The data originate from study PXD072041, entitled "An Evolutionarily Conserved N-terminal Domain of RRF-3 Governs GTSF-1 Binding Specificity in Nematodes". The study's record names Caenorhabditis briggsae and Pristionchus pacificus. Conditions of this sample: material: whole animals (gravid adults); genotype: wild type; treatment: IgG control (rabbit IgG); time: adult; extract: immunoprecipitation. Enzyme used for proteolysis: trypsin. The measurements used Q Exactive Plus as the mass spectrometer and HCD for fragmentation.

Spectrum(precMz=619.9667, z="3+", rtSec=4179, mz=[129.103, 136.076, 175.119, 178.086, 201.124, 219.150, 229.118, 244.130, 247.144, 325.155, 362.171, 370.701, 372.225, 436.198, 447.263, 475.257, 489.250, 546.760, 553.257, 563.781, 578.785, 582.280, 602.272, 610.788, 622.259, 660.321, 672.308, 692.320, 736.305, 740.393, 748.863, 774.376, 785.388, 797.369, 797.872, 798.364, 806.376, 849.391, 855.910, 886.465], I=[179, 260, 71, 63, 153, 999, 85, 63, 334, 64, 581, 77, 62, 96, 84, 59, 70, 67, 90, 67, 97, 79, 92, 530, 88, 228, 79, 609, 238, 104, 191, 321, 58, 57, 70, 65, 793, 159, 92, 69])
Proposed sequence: FVDLYGADKLNADM(ox)NR
How sure: 0.99
Also possible: none in contention
Chemical formula: C80H124N22O27S
Calculated monoisotopic mass: 1856.8727 Da
Source protein: Trifunctional enzyme subunit alpha, mitochondrial (WBGene00099283, A0A2A6BV34)
Taxon: Pristionchus pacificus
Neutral mass: 1856.878 Da
Explained peaks: 136.076 [imm. Y], 175.119 [y1], 201.124 [internal DL-CO], 219.150 [a2], 229.118 [internal DL], 244.130 [internal DK], 247.144 [b2], 362.171 [b3], 436.198 [y3], 447.263 [a4], 475.257 [b4], 489.250 [y8++], 546.760 [y9++], 578.785 [y11-CH4SO++], 582.280 [y10++], 602.272 [y11-NH3++], 610.788 [y11++], 622.259 [y5], 660.321 [y12-CH4SO++], 672.308 [y6-CH4SO], 692.320 [y12++], 736.305 [y6], 748.863 [y13++], 774.376 [y14-CH4SO++], 785.388 [y7-CH4SO], 797.369 [y14-H2O++], 797.872 [y14-H2O++ iso1], 806.376 [y14++], 849.391 [y7], 855.910 [y15++]